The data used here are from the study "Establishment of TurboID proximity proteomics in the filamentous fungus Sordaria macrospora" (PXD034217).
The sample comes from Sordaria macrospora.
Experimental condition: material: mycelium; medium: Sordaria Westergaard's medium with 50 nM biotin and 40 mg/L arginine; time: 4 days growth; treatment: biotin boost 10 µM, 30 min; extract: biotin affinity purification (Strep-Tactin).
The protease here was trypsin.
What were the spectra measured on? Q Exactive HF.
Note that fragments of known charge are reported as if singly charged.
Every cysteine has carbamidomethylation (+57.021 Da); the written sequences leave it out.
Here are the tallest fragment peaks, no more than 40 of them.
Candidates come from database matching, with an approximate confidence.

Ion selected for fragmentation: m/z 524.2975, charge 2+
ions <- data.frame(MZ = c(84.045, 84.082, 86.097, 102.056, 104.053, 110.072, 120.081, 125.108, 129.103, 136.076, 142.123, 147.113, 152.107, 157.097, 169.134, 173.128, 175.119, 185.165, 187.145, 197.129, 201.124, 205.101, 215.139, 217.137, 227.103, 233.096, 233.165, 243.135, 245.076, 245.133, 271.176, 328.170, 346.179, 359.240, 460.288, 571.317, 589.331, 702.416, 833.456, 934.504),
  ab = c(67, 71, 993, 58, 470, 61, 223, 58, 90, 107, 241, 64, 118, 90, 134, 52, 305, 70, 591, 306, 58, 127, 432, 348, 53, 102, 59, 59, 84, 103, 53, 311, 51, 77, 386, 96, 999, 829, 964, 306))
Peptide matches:
1. LTMIETALR (prob. 99%)
Mods: none; Monoisotopic mass: 1046.5794 Da; Explained intensity: 83%; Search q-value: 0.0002; From protein: NADP-dependent oxidoreductase domain-containing protein (SMACR_09251, A0A8S8ZJJ8); Organism: Sordaria macrospora; Precursor neutral mass: 1046.580 Da; Stretches of unproven order: A7-L8
Fragment ions: 84.045: immonium E-H2O; 86.097: immonium L/I; 102.056: immonium E; 104.053: immonium M; 175.119: y(1); 187.145: a(2); 197.129: b(2)-H2O; 205.101: int TM-CO; 215.139: b(2); 217.137: int MI-CO; 233.096: int TM; 243.135: int IE; 245.133: int MI; 271.176: y(2)-NH3; 328.170: b(3)-H2O; 346.179: b(3); 359.240: y(3); 460.288: y(4); 571.317: y(5)-H2O; 589.331: y(5); 702.416: y(6); 833.456: y(7); 934.504: y(8)